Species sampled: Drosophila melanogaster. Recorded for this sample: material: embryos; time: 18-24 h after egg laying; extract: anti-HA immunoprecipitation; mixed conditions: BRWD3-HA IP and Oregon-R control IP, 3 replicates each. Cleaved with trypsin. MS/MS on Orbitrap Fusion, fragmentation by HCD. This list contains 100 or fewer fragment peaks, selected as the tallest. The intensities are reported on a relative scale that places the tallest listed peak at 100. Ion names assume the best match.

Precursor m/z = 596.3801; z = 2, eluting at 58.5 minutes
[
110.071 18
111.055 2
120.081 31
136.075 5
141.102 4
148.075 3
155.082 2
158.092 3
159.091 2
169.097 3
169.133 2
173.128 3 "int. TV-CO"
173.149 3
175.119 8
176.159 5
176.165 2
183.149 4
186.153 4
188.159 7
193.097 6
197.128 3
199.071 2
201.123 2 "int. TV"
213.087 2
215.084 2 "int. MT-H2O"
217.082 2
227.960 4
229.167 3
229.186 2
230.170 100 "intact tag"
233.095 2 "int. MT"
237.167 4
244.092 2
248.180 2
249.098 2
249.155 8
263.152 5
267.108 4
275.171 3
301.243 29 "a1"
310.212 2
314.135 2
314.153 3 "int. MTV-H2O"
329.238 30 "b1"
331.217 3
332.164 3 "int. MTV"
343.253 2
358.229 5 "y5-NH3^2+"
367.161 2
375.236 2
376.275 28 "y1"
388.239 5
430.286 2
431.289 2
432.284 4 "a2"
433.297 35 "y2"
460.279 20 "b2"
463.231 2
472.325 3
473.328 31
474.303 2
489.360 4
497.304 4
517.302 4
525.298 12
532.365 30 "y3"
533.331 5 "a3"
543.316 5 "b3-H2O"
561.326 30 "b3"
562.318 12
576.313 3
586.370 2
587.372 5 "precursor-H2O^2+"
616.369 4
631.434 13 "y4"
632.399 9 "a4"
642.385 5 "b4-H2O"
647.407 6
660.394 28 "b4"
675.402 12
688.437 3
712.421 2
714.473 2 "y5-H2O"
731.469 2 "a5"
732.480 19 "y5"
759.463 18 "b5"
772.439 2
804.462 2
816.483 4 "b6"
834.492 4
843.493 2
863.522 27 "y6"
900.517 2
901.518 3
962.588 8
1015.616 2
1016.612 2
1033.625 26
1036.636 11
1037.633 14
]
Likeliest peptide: [+229.1629]-VMTVVGK[+229.1629], probability 99%
PTMs: a TMT 6/10/11-plex tag on the N-terminus and a TMT 6/10/11-plex tag on K7
Elemental formula: C48[13C]8H100N10[15N]2O13S
Precursor mass error: -0.5 ppm
Share of listed intensity explained: 57%
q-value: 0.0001
Precursor neutral mass: 1190.746 Da
Order not shown by the fragments: none